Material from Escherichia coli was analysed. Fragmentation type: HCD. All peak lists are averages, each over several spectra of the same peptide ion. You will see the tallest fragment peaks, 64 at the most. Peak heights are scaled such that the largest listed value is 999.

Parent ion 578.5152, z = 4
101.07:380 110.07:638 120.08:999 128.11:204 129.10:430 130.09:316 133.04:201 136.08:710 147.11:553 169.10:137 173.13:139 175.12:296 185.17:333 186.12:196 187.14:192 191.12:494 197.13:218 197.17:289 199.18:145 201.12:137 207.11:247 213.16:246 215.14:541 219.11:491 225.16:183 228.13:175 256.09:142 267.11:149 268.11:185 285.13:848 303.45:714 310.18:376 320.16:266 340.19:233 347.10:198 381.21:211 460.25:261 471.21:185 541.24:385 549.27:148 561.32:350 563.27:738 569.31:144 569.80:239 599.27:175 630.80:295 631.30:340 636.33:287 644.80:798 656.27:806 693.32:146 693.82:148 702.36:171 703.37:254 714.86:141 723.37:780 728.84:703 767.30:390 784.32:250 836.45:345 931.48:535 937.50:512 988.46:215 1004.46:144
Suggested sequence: FHWQFLEHYPAAQDC(cam)AYK
Confidence: 99%
Monoisotopic mass: 2310.0317 Da; Explained intensity: 50%; Protein: Putative uncharacterized protein YdfE (ydfE, Q47138); Residues: 40-57; Protein's organism: Escherichia coli; Residues the ladder does not order: F1-H2, F5-E7
Assigned peaks: imm F = 120.08, b2 = 285.13, y5 = 656.27, b9^2 = 644.80, b8^2 = 563.27, imm Y = 136.08, b11^2 = 728.84, imm H = 110.07, y1 = 147.11, y1-18 = 129.10, y6-17 = 767.30, y4 = 541.24, imm Q = 101.07, y2 = 310.18, y1-17 = 130.09, y6 = 784.32, b7 = 988.46, y3 = 381.21, imm C(cam) = 133.04, internal-DC(cam)A = 347.10, b3 = 471.21, b4 = 599.27, internal-EH = 267.11, b10^2 M+1 = 693.82, b10^2 = 693.32, internal-PA = 169.10